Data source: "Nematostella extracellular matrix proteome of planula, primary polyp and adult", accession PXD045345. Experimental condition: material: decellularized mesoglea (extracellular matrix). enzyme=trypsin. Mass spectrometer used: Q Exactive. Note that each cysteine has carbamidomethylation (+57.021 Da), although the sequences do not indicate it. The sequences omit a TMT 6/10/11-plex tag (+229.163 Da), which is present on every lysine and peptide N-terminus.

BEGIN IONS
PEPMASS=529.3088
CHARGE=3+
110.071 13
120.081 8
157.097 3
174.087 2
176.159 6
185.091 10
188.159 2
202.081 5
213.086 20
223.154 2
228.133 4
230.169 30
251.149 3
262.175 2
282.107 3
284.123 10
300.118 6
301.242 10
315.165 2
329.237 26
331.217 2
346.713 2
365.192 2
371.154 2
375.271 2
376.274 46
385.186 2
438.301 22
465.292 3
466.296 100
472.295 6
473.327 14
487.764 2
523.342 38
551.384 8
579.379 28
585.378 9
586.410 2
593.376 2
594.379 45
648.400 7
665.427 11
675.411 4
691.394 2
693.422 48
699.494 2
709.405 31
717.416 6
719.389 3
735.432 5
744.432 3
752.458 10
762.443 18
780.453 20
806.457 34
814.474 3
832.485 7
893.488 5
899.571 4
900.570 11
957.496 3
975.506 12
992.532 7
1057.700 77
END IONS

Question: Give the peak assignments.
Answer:
  376.274 y1
  523.342 y2
  262.175 y2^2
  594.379 y3
  709.405 y4
  806.457 y5
  893.488 y6
  329.237 b1
  466.296 b2
  579.379 b3
  693.422 b4
  780.453 b5
  992.532 b7
  691.394 y4-18
  675.411 b4-18
  762.443 b5-18
  975.506 b7-17
  487.764 b7-18^2
  301.242 a1
  438.301 a2
  551.384 a3
  665.427 a4
  752.458 a5
  157.097 internal SP-28
  174.087 internal NS-28
  185.091 internal SP
  202.081 internal NS
  213.086 internal PD
  223.154 internal HL-28
  228.133 internal LN
  251.149 internal HL
  282.107 internal SPD-18
  284.123 internal PDA
  300.118 internal SPD
  315.165 internal LNS
  365.192 internal HLN
  371.154 internal SPDA
  110.071 Imm-H
  120.081 Imm-F
  230.169 whole tag

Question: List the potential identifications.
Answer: VHLNSPDAFK
Posterior probability: 0.99

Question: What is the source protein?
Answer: RNA helicase (NEMVEDRAFT_v1g191975, A7SP82), residues 526 to 535.

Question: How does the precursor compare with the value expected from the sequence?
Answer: Computed m/z 529.3083, giving +1.0 ppm error.